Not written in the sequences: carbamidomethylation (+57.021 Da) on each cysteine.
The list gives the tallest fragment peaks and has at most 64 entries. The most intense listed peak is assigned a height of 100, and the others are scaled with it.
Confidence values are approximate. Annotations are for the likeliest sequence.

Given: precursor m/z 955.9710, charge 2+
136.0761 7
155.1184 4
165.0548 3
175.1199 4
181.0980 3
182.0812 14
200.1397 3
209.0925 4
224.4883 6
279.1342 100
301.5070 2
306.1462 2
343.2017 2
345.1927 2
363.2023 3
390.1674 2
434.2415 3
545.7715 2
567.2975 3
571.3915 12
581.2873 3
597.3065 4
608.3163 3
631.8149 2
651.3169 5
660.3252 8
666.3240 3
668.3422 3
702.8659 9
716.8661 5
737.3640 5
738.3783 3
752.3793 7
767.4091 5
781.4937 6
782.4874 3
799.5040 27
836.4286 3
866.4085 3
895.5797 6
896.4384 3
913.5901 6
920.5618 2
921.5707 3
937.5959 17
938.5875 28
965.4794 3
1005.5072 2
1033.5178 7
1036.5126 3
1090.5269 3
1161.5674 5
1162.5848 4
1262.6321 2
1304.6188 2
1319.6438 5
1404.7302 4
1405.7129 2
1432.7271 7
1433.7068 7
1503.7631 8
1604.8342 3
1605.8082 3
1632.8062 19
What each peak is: y1 = 182.0812, y2 = 279.1342, b2 = 200.1397, b3 = 363.2023, b4 = 434.2415, b5 = 597.3065, b6 = 668.3422, b7 = 767.4091, b9 = 1033.5178, b10 = 1090.5269, b10^2 = 545.7715, b11 = 1161.5674, b11^2 = 581.2873, b12 = 1262.6321, b12^2 = 631.8149, b13 = 1319.6438, b13^2 = 660.3252, b14 = 1432.7271, b14^2 = 716.8661, b15 = 1503.7631, b15^2 = 752.3793, b16 = 1632.8062, y3-18 = 390.1674, b3-18 = 345.1927, b6-17 = 651.3169, a14 = 1404.7302, internal AYA = 306.1462, imm Y = 136.0761
Shortlist:
1. KAYAYAVEHGATGIAEPY, 99%
Mods: none | Elemental formula: C88H127N21O27 | Theoretical neutral mass: 1909.9210 Da | Precursor error: +3.4 ppm | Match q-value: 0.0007 | Stretches of unproven order: K1-A2, E8-H9

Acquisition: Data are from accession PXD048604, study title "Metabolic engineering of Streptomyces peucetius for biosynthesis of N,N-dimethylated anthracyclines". Sample origin: Streptomyces peucetius subsp. caesius. Enzyme: trypsin. Run on Q Exactive HF, fragmented with HCD.